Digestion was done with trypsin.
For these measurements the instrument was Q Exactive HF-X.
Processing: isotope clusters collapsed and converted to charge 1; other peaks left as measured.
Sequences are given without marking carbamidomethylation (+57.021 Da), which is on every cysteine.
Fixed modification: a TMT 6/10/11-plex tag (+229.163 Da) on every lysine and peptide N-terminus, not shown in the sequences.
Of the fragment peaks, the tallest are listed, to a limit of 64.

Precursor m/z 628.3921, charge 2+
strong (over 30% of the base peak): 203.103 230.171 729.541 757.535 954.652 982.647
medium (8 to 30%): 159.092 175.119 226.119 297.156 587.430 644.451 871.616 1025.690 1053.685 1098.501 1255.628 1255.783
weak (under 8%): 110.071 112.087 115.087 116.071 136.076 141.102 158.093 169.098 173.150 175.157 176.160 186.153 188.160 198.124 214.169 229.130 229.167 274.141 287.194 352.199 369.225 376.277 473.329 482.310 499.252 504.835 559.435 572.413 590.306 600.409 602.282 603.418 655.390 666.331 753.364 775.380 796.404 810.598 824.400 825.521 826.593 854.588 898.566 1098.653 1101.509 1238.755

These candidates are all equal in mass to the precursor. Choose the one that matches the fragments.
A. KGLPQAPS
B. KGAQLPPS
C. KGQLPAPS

KGLPQAPS, labeled A. b and y ions matched: 9 for A, 4 for B and 6 for C.

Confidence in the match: 95%
What each peak is: 141.10 is AP-CO internal | 169.10 is AP internal | 198.12 is PQ-CO internal | 203.10 is y2 | 226.12 is PQ internal | 230.17 is tag ion | 274.14 is y3 | 297.16 is PQA internal | 499.25 is y5 | 559.44 is a1 | 587.43 is b1 | 644.45 is b2 | 729.54 is a3 | 757.54 is b3 | 826.59 is a4 | 854.59 is b4 | 954.65 is a5 | 982.65 is b5 | 1025.69 is a6 | 1053.69 is b6 | 1255.78 is prec